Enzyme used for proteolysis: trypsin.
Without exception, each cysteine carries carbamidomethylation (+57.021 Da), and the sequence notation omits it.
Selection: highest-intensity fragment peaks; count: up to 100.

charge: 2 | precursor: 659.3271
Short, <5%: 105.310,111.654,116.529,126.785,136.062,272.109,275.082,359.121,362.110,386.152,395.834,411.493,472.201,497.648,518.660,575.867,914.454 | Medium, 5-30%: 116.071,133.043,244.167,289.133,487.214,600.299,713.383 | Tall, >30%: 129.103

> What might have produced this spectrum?
KNEDILSNCKP
P(correct): 0.99

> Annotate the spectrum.
ion	m/z
y1	116.071
y2	244.167
b4	487.214
b5	600.299
b6	713.383
b8	914.454
immonium C(cam)	133.043

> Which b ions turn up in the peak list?
b4, b5, b6 and b8.

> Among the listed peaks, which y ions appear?
y1 and y2.

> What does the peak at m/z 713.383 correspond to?
m/z 713.383 is assigned as b6, that is, the first 6 residues (KNEDIL), charge 1+.